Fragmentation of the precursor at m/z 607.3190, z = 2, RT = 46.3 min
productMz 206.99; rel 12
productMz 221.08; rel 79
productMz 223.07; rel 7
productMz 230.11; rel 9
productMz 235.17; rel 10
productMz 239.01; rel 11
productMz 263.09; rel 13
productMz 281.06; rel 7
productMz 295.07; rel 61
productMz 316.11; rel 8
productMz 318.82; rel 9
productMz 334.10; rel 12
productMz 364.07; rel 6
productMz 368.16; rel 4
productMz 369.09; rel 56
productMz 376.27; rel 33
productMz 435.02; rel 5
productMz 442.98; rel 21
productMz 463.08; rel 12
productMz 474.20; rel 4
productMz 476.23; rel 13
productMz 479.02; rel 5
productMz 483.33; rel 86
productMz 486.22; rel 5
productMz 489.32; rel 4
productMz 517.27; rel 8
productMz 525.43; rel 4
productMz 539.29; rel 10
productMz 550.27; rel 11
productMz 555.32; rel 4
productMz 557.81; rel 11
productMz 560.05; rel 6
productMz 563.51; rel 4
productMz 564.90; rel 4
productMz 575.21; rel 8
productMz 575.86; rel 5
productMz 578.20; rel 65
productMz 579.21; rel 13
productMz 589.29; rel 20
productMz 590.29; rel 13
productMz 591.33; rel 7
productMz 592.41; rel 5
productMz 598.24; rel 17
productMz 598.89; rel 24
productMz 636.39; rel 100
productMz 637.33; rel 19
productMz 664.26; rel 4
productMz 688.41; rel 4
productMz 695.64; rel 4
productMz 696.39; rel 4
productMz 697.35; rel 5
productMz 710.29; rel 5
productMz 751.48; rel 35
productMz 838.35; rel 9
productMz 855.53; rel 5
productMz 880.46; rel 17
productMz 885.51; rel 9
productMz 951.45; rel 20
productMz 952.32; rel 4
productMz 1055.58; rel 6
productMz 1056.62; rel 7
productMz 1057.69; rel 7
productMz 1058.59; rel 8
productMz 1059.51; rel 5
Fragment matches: 235.17 a2 | 263.09 b2 | 316.11 b3-H2O | 334.10 b3 | 376.27 y1 | 463.08 b4 | 476.23 y6^2 | 539.29 y2 | 557.81 y7^2 | 578.20 b5 | 579.21 b5+i | 598.24 precursor-H2O^2 | 636.39 y3 | 637.33 y3+i | 751.48 y4 | 838.35 b7 | 880.46 y5 | 951.45 y6 | 952.32 y6+i
Peptide: VYAEDPYK(tmt)
Estimated confidence: firm
Next best: none close
Mods: a TMT 6/10/11-plex tag on K8; Elemental formula: C54[13C]4H85N10[15N]O17; Theoretical neutral mass: 1212.6229 Da; Share of listed intensity explained: 42%; Cleavages seen: 7 of 7; Protein: Propionyl-CoA carboxylase alpha chain, mitochondrial (PCCA, P05165)

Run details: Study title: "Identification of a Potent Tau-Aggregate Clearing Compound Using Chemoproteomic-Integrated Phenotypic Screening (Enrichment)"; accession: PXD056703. Material from Homo sapiens was analysed. Conditions of this sample: strain: SH-SY5Y; material: cell lysate; extract: streptavidin enrichment of probe-labelled proteins. Cleaved with trypsin. Measured on Orbitrap Fusion Lumos (CID). Expect fragment mass errors of up to 0.5 m/z.